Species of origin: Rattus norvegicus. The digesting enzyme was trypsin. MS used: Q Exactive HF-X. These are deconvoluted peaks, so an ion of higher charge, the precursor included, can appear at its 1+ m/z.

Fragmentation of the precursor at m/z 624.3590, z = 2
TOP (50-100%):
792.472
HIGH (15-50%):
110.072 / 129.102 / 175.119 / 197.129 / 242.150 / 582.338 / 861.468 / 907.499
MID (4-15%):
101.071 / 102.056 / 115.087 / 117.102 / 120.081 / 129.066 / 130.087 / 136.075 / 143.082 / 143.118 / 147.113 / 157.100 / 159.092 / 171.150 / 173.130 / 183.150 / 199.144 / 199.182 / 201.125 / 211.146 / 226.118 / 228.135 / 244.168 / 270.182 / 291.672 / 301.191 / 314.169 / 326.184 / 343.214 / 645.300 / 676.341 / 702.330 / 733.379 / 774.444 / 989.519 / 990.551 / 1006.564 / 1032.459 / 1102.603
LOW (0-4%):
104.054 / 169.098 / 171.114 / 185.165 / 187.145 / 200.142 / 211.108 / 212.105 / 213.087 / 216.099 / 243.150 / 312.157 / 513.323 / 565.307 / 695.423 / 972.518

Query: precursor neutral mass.
1246.703 Da, from (m/z − 1.00728) × 2.

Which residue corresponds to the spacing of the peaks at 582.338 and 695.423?
Difference 113.085, in line with leucine or isoleucine (L/I) (residue mass 113.084).

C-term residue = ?
Arginine, i.e. R.

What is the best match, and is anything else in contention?
* AAVVDPIPAAPAR (prob. 99%)

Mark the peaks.
115.087 a2 | 143.082 b2 | 143.118 int AV-CO | 169.098 int PA | 171.114 int AV | 171.150 int VV-CO | 175.119 y1 | 183.150 int PI-CO | 199.144 int VV | 211.146 int PI | 213.087 int DP | 242.150 b3 | 270.182 int AVV | 291.672 y6^2+ | 312.157 int VDP | 314.169 int VVD | 326.184 y3-NH3 | 343.214 y3 | 565.307 y6-NH3 | 582.338 y6 | 695.423 y7 | 792.472 y8 | 907.499 y9 | 1006.564 y10

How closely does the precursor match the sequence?
The calculated m/z is 624.3590, so the error is +0.1 ppm.

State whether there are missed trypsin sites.
Zero missed sites.